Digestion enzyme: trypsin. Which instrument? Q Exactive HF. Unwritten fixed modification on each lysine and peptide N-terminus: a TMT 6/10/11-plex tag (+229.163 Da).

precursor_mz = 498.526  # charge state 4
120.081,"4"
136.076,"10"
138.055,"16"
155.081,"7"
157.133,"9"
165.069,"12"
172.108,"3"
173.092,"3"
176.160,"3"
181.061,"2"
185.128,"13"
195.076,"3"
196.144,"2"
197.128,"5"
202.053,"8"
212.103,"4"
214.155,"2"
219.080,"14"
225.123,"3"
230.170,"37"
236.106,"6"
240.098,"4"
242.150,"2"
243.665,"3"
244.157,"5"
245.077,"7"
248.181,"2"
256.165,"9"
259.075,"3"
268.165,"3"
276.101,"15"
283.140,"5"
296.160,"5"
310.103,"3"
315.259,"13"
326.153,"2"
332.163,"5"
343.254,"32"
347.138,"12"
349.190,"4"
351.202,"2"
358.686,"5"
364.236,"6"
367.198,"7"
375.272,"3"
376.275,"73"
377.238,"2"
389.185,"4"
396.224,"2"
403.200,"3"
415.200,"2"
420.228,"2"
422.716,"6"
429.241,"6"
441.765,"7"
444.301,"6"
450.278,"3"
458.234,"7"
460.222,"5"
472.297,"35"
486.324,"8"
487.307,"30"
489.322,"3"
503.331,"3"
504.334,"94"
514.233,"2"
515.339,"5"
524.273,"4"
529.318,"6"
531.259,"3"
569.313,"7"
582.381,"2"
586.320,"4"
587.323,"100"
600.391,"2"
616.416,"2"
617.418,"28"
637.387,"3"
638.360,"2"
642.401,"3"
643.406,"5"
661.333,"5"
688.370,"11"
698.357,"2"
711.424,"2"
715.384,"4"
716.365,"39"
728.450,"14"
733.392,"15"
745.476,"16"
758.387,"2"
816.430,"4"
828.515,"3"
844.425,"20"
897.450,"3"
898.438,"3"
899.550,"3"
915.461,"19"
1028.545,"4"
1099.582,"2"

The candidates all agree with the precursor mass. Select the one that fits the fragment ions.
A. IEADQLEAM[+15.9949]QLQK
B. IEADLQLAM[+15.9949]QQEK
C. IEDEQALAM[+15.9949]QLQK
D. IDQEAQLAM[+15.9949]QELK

C; IEDEQALAM[+15.9949]QLQK. Matched b and y ions by option: 8 for A, 3 for B, 12 for C and 3 for D.

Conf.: near certain
Peak assignments: internal AL-CO at 157.133, internal AL at 185.128, internal QL-CO at 214.155, internal AM[+15.9949] at 219.080, whole tag at 230.170, internal QL at 242.150, y(2)-NH3 2+ at 244.157, internal ED at 245.077, internal ALA at 256.165, internal M[+15.9949]Q at 276.101, a(1) at 315.259, internal LAM[+15.9949] at 332.163, b(1) at 343.254, internal AM[+15.9949]Q at 347.138, y(1) at 376.275, internal M[+15.9949]QL at 389.185, internal ALAM[+15.9949] at 403.200, a(2) at 444.301, internal LAM[+15.9949]Q at 460.222, b(2) at 472.297, y(2)-H2O at 486.324, y(2)-NH3 at 487.307, y(2) at 504.334, b(3)-H2O at 569.313, b(3) at 587.323, y(3)-NH3 at 600.391, y(3) at 617.418, a(4) at 688.370, b(4)-H2O at 698.357, b(4) at 716.365, y(4)-NH3 at 728.450, y(4) at 745.476, a(5) at 816.430, y(5)-CH4SO at 828.515, b(5) at 844.425, b(6)-H2O at 897.450, b(6)-NH3 at 898.438, y(6)-CH4SO at 899.550, b(6) at 915.461, b(7) at 1028.545, b(8) at 1099.582